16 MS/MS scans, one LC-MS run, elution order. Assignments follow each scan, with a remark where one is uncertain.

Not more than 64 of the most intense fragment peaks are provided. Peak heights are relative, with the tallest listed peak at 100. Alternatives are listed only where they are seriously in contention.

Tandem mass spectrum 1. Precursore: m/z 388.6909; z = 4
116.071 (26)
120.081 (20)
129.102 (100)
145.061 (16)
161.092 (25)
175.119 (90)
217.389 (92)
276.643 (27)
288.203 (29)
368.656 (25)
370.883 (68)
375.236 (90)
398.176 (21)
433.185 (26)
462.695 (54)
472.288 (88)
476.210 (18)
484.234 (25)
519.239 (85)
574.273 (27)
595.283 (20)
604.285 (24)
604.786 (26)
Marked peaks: 175.119: y1; 288.203: y2; 375.236: y3; 472.288: y4; 462.695: y8^2+; 519.239: y9^2+; 604.285: y11^2+; 595.283: y11-H2O^2+; 161.092: a2; 145.061: int. SG; 604.786: y11^2+ M+1
Top hit: TSGVAVIEGNNPSLR, carrying a calcium ion in place of two protons (+37.947 Da) at an undetermined site 0.90
Measured neutral mass: 1550.734 Da

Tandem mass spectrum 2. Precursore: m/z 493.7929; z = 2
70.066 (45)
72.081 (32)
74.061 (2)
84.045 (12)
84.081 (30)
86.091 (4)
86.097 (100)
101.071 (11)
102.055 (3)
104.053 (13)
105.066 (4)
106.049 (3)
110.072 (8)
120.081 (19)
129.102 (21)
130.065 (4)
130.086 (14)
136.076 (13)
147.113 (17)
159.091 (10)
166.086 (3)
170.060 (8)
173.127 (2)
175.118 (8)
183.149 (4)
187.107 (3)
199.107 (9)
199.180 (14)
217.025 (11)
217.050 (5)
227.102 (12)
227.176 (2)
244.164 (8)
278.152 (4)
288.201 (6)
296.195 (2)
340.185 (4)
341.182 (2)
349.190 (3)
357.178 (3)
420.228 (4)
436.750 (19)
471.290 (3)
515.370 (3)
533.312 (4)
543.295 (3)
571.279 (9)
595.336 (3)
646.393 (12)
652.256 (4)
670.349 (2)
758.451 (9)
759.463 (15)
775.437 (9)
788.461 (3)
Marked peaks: 147.113: y1; 278.152: y2; 349.190: y3; 420.228: y4; 533.312: y5; 646.393: y6; 775.437: y7; 436.750: y8^2+; 340.185: b3; 129.102: y1-H2O; 130.086: y1-NH3; 183.149: a2; 199.107: int. PE-CO; 199.180: int. II-CO; 227.102: int. PE; 227.176: int. II; 70.066: imm P; 84.045: imm E-H2O; 84.081: imm K-NH3; 86.097: imm L/I; 102.055: imm E; 104.053: imm M
Top hit: LPEIIAAMK isolated at M+1 0.99
Cleavages seen: 8 of 8 | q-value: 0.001 | Measured neutral mass: 985.571 Da (M+1 peak) | Residues whose order the peaks leave open: none

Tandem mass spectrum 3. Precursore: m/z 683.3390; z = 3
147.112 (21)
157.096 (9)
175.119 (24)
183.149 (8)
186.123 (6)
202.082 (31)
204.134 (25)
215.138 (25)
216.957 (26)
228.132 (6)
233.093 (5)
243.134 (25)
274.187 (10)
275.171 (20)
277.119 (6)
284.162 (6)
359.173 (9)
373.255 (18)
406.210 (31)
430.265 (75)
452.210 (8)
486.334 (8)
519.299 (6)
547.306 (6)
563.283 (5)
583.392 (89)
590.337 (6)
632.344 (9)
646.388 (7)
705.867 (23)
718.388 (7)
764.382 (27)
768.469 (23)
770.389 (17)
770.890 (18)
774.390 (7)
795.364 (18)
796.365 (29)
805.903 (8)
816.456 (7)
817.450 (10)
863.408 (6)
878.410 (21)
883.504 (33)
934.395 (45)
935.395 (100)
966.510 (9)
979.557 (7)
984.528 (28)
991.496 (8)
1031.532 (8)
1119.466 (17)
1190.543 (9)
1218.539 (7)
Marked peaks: 175.119: y1; 274.187: y2; 373.255: y3; 486.334: y4; 583.392: y5; 768.469: y7; 883.504: y8; 202.082: b2; 228.132: int. LGG
Top hit: SNNLGGFEGGMTN(deam)GQPIVVR 0.85
Cleavages seen: 8 of 19 | Measured neutral mass: 2046.995 Da | Residues whose order the peaks leave open: S1-N2, N3-T12, G14-Q15

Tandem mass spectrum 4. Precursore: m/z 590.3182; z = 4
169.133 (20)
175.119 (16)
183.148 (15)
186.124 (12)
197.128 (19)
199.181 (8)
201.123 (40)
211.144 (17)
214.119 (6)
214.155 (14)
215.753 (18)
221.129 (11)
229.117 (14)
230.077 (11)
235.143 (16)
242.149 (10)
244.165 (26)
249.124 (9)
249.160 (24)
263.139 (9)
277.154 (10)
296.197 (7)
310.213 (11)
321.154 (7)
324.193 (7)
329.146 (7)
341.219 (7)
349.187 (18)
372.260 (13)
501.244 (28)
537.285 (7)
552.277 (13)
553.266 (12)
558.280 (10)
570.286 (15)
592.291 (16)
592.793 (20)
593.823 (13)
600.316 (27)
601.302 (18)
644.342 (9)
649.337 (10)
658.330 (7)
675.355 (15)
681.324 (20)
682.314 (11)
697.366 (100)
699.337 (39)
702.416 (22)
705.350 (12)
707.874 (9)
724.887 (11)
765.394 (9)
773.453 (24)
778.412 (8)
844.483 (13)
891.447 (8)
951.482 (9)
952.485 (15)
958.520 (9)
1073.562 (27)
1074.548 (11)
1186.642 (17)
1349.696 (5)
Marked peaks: 244.165: y2; 372.260: y3; 201.123: y5^3+; 702.416: y6; 773.453: y7; 844.483: y8; 958.520: y9; 1073.562: y10; 537.285: y10^2+; 1186.642: y11; 593.823: y11^2+; 1349.696: y12; 675.355: y12^2+; 724.887: y13^2+; 242.149: b2; 341.219: b3; 570.286: b5; 699.337: b6; 324.193: b3-NH3; 552.277: b5-H2O; 553.266: b5-NH3; 681.324: b6-H2O; 682.314: b6-NH3; 891.447: b8-H2O; 214.155: a2; 310.213: int. PLV; 329.146: int. VND
Top hit: QIVNDEPLVYLDNAATTQKPK isolated at M+1 0.99
Cleavages seen: 15 of 20 | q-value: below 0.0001 | Measured neutral mass: 2357.244 Da (M+1 peak) | Residues whose order the peaks leave open: Q1-I2, N4-D5, P7-L8, T17-Q18, P20-K21

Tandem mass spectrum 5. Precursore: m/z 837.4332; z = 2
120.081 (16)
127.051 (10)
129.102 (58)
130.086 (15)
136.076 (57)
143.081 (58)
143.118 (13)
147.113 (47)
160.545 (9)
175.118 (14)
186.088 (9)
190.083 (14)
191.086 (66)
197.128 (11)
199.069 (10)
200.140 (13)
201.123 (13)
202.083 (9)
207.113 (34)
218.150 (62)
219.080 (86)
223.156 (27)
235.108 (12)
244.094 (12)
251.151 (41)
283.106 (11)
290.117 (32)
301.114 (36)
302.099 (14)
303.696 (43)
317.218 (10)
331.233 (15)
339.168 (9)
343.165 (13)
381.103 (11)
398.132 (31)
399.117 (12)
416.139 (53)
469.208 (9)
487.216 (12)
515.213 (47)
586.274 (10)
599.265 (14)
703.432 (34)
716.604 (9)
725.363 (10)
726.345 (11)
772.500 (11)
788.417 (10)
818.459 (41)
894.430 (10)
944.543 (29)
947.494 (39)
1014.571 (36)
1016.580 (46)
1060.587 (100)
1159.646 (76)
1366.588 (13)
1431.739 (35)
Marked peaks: 147.113: y1; 218.150: y2; 331.233: y3; 703.432: y7; 818.459: y8; 947.494: y9; 1060.587: y10; 1159.646: y11; 301.114: b3; 416.139: b4; 515.213: b5; 129.102: y1-H2O; 130.086: y1-NH3; 200.140: y2-H2O; 201.123: y2-NH3; 283.106: b3-H2O; 398.132: b4-H2O; 399.117: b4-NH3; 487.216: a5; 302.099: int. EDG
Top hit: N(deam)GQDVVLEDGTTIIAK 0.90; NGQ(deam)DVVLEDGTTIIAK 0.05
Positional isomers that this scan does not fully resolve.
Cleavages seen: 10 of 15 | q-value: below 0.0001 | Measured neutral mass: 1672.852 Da | Residues whose order the peaks leave open: N1-Q3, G10-I13

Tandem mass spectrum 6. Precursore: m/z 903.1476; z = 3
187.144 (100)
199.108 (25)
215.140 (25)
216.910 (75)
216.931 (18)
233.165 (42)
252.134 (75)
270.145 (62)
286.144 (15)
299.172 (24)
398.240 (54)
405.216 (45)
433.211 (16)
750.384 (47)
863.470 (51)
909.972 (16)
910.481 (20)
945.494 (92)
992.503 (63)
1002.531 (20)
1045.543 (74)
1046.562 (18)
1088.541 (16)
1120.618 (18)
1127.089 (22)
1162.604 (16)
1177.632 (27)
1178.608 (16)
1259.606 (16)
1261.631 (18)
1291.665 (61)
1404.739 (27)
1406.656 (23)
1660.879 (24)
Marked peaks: 750.384: y6; 863.470: y7; 992.503: y8; 1120.618: y9; 1177.632: y10; 1291.665: y11; 1404.739: y12; 1660.879: y14; 909.972: y16^2+; 945.494: y17^2+; 1045.543: y19^2+; 1127.089: y20^2+; 1162.604: y21^2+; 1261.631: y23^2+; 1046.562: b11; 199.108: int. PT; 252.134: int. PTA-H2O; 270.145: int. PTA; 910.481: y16^2+ M+1
Top hit: ALPTAYSIASAQQLNGKELSFNNIR isolated at M+1 0.99
Cleavages seen: 14 of 24 | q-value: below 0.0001 | Measured neutral mass: 2706.421 Da (M+1 peak) | Residues whose order the peaks leave open: A1-L2, P3-T4, S7-I8, S10-A11, S20-R25

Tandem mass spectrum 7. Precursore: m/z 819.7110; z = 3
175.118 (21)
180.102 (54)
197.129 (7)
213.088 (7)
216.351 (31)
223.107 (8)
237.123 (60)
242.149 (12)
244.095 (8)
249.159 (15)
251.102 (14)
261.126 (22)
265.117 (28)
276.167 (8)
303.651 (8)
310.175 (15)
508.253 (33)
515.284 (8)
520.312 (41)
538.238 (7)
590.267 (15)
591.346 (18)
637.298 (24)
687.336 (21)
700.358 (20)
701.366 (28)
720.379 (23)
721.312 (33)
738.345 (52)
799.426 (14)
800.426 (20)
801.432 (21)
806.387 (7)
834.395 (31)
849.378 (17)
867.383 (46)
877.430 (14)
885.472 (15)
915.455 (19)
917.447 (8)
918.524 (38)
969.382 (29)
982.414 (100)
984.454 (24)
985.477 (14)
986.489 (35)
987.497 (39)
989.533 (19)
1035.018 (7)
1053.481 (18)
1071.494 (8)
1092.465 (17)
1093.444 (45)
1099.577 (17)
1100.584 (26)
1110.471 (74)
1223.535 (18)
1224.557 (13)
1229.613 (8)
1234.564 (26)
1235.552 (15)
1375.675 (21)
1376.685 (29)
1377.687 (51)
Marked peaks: 175.118: y1; 276.167: y2; 508.253: y4; 637.298: y5; 738.345: y6; 867.383: y7; 982.414: y8; 1110.471: y9; 1223.535: y10; 265.117: b2; 984.454: b8; 1071.494: b9; 1234.564: b10; 721.312: y6-NH3; 849.378: y7-H2O; 1092.465: y9-H2O; 1093.444: y9-NH3; 1053.481: b9-H2O; 237.123: a2; 223.107: int. SY-CO; 242.149: int. LQ; 251.102: int. SY
Top hit: TYYEKN(deam)AISYLQDETETMTR 0.90
Cleavages seen: 12 of 19 | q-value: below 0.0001 | Measured neutral mass: 2456.111 Da | Residues whose order the peaks leave open: T1-Y2, Y3-I8, T17-M18

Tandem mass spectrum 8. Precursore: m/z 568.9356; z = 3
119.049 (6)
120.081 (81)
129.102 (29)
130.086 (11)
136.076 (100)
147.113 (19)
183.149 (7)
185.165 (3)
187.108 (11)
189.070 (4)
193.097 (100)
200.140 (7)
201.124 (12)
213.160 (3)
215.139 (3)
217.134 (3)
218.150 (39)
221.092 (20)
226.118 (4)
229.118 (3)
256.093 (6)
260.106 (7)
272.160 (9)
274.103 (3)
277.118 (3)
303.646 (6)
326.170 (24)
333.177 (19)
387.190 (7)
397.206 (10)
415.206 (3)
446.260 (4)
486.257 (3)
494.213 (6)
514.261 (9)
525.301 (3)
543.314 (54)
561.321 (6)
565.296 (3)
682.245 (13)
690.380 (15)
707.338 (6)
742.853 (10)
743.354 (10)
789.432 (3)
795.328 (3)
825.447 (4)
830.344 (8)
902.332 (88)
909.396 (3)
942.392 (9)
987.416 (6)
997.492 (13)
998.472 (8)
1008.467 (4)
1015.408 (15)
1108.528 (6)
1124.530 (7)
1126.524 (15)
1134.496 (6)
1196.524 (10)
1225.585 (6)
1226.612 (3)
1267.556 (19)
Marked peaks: 147.113: y1; 218.150: y2; 333.177: y3; 446.260: y4; 543.314: y5; 272.160: y5^2+; 690.380: y6; 997.492: y9; 1126.524: y10; 707.338: y13^2+; 742.853: y14^2+; 221.092: b2; 902.332: b9; 1015.408: b10; 129.102: y1-H2O; 130.086: y1-NH3; 200.140: y2-H2O; 201.124: y2-NH3; 525.301: y5-H2O; 1108.528: y10-H2O; 193.097: a2; 987.416: a10; 189.070: int. GM; 229.118: int. VE; 260.106: int. AGM; 326.170: int. PLD; 397.206: int. PLDA; 120.081: imm F; 136.076: imm Y; 743.354: y14^2+ M+1
Top hit: GYAGMVEGDIFPLDAK with a sodium ion in place of a proton (+21.982 Da) (unlocalised) 0.90
Measured neutral mass: 1703.785 Da

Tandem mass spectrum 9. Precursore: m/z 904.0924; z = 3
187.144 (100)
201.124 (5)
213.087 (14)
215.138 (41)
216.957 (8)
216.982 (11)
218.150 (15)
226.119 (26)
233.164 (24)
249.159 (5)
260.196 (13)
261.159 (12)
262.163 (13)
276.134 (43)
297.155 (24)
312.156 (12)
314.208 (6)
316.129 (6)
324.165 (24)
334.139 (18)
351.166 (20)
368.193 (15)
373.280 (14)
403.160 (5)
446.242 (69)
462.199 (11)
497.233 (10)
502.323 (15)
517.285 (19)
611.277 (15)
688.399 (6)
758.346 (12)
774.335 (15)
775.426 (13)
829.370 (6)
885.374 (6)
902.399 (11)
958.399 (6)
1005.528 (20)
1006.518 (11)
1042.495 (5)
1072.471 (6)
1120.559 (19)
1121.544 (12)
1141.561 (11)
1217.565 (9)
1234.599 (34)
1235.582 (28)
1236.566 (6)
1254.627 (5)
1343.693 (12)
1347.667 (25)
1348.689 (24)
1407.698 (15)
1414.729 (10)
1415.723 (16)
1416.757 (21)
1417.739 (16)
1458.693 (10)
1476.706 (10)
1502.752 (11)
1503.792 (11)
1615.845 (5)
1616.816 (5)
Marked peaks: 260.196: y2; 373.280: y3; 187.144: y3^2+; 502.323: y4; 688.399: y5; 775.426: y6; 1005.528: y8; 1120.559: y9; 1234.599: y10; 1347.667: y11; 334.139: b3; 462.199: b4; 758.346: b7; 829.370: b8; 1072.471: b10; 1217.565: y10-NH3; 316.129: b3-H2O; 297.155: int. PQA; 368.193: int. PQAA; 403.160: int. ESW; 497.233: int. PQAAE; 611.277: int. PQAAEN
Top hit: AN(deam)FQPQAAENYQLNDTESWEIIK 0.95
Cleavages seen: 14 of 22 | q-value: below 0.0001 | Measured neutral mass: 2709.255 Da | Residues whose order the peaks leave open: A1-F3, P5-A7, E9-N10, Y11-Q12, T16-E17, I22-K23

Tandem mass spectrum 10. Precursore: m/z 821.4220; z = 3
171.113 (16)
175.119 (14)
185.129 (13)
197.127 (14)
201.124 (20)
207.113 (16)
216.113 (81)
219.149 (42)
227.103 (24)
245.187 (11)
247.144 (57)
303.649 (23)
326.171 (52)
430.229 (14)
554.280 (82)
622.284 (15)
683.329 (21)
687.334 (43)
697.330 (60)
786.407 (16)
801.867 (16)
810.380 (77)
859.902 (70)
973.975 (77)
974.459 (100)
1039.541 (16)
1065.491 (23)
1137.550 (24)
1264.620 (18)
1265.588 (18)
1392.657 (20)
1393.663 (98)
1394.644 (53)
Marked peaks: 245.187: y2; 247.144: b2; 1065.491: b10; 1264.620: b12; 1393.663: b13; 697.330: b13^2+; 810.380: b15^2+; 859.902: b16^2+; 973.975: b18^2+; 801.867: b15-NH3^2+; 219.149: a2; 171.113: int. GL; 227.103: int. Q(deam)P; 326.171: int. PEV
Top hit: VFVGSEHTHAAQQ(deam)PEVLDITGLI 0.50; VFVGSEHTHAAQ(deam)QPEVLDITGLI 0.25
Positional isomers that this scan does not fully resolve.
Measured neutral mass: 2461.244 Da

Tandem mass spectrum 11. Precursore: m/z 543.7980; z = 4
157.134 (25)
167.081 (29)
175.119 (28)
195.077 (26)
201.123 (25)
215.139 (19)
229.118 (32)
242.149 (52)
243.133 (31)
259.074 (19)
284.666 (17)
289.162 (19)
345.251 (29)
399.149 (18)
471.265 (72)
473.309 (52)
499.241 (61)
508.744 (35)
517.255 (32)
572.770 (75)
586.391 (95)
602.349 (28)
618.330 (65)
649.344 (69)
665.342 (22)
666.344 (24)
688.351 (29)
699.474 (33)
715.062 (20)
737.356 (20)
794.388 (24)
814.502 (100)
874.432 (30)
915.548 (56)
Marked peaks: 345.251: y3; 473.309: y4; 586.391: y5; 699.474: y6; 814.502: y7; 915.548: y8; 471.265: b4; 618.330: b5; 508.744: b9^2+; 572.770: b10^2+; 737.356: b13^2+; 201.123: int. DL-CO; 215.139: int. LT; 229.118: int. DL; 242.149: int. QL; 399.149: int. PN(deam)AD
Top hit: KRADFPN(deam)ADQLTDLLQVVK 0.90
Cleavages seen: 10 of 18 | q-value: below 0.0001 | Measured neutral mass: 2171.163 Da | Residues whose order the peaks leave open: K1-D4, P6-D9, V17-K19

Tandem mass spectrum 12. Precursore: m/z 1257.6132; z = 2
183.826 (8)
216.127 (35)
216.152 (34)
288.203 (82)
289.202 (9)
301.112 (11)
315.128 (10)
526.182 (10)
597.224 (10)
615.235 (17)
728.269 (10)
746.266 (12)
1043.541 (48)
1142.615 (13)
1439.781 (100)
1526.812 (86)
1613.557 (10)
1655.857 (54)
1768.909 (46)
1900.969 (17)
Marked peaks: 288.203: y2; 1043.541: y9; 1142.615: y10; 1439.781: y13; 1526.812: y14; 1655.857: y15; 301.112: b3; 615.235: b7; 526.182: b6-H2O; 597.224: b7-H2O; 728.269: b8-H2O; 315.128: int. GADA
Top hit: N(deam)GQGADAMLESPSLVAEQQLADLR 0.85
Cleavages seen: 8 of 23 | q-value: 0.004 | Measured neutral mass: 2513.212 Da | Residues whose order the peaks leave open: N1-Q3, G4-A7, M8-L9, P12-L14, A16-D22, L23-R24

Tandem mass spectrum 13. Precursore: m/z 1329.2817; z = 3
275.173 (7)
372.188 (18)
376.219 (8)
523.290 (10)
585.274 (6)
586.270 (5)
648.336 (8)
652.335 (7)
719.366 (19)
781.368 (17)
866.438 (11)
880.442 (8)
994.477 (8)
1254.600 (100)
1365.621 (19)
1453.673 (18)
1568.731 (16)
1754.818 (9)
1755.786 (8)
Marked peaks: 275.173: y3; 376.219: y4; 523.290: y5; 652.335: y6; 781.368: y7; 880.442: y8; 994.477: y9; 1254.600: y11; 1453.673: y13; 1568.731: y14; 1754.818: y15; 372.188: b4; 648.336: b6; 719.366: b7; 866.438: b8; 1365.621: b25^2+
Top hit: AGKDYLAFTFQDDSGEISGNLWDAQPYNVEEFTAGK isolated at M+2 0.85
Cleavages seen: 15 of 35 | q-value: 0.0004 | Measured neutral mass: 3984.823 Da (M+2 peak) | Residues whose order the peaks leave open: A1-D4, Y5-L6, T9-L21, A24-Q25, P26-Y27, A34-K36

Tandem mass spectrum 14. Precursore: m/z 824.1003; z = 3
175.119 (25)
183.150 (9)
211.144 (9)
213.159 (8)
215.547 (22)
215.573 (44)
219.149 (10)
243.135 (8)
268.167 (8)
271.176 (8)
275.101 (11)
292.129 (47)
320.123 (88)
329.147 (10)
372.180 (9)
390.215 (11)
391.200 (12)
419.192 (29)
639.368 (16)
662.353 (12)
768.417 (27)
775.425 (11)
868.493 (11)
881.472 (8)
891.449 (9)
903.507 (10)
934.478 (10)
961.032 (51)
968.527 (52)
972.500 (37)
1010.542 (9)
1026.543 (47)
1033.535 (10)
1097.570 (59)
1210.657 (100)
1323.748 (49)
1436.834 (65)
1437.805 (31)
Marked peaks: 175.119: y1; 639.368: y5; 768.417: y6; 968.527: y8; 1097.570: y9; 1210.657: y10; 1323.748: y11; 1436.834: y12; 961.032: y18^2+; 1026.543: y19^2+; 320.123: b3; 419.192: b4; 292.129: a3; 391.200: a4; 213.159: int. VL; 243.135: int. LE; 329.147: int. EGAA
Top hit: N(deam)GFVMGEGAAVLILESLEHAQKR 0.90
Cleavages seen: 11 of 22 | Measured neutral mass: 2469.279 Da | Residues whose order the peaks leave open: N1-F3, G6-V11, S16-L17, H19-K22

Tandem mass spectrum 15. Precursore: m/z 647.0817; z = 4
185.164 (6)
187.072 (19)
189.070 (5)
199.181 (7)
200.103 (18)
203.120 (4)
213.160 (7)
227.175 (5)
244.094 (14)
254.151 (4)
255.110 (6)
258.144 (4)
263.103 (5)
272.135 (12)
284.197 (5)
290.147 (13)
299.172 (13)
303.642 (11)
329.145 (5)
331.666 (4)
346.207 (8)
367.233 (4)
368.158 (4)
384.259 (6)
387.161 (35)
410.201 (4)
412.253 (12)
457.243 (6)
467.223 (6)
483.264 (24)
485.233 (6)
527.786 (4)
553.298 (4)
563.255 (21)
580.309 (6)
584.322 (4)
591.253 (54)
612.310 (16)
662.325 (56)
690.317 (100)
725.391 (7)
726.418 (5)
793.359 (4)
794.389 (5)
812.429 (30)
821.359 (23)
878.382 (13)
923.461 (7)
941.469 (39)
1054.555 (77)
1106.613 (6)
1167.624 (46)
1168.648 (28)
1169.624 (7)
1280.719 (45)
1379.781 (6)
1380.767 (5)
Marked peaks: 346.207: y3; 483.264: y4; 612.310: y5; 725.391: y6; 812.429: y7; 941.469: y8; 1054.555: y9; 527.786: y9^2+; 1167.624: y10; 584.322: y10^2+; 1280.719: y11; 1379.781: y12; 272.135: b2; 387.161: b3; 591.253: b5; 690.317: b6; 821.359: b7; 878.382: b8; 258.144: y2-NH3; 923.461: y8-H2O; 255.110: b2-NH3; 563.255: a5; 662.325: a6; 185.164: int. VL-CO; 187.072: int. GE; 189.070: int. MG; 199.181: int. LI-CO; 200.103: int. AQ; 213.160: int. VL; 227.175: int. LI; 244.094: int. GEG; 284.197: int. AVL; 299.172: int. GAAV; 329.145: int. EGAA; 467.223: int. SLEH
Top hit: DRN(deam)GFVMGEGAAVLILESLEHAQK 0.98
Cleavages seen: 16 of 23 | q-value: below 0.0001 | Measured neutral mass: 2584.298 Da | Residues whose order the peaks leave open: D1-R2, G4-F5, E9-A12, A22-K24

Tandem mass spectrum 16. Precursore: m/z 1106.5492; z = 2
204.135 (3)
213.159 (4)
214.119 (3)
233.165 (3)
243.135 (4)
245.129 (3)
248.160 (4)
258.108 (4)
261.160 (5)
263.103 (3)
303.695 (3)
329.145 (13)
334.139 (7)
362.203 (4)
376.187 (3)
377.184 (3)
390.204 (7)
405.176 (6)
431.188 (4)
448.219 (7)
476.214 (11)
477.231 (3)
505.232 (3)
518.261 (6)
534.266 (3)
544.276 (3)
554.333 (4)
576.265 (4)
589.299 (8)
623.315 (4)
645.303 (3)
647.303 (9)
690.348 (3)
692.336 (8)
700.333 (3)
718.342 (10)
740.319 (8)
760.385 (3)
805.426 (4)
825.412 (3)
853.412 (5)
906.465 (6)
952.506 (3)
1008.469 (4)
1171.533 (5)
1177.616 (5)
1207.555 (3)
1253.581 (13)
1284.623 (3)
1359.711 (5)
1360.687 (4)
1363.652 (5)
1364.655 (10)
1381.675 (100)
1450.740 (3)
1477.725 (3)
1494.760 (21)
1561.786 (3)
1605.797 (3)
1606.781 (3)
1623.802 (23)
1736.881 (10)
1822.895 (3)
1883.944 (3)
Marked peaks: -
Top hit: no confident match
Measured neutral mass: 2211.084 Da

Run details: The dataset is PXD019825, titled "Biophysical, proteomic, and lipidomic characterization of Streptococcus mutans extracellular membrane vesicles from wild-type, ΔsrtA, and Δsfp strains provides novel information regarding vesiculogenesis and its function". organism=Streptococcus mutans serotype C. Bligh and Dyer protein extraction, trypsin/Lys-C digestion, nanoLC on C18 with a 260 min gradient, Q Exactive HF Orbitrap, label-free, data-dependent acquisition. Conditions of this sample: material: cytoplasmic membrane; medium: Terleckyj defined medium; genotype: srtA deletion. Peptides were produced with trypsin as the protease. Spectrometer: Q Exactive HF.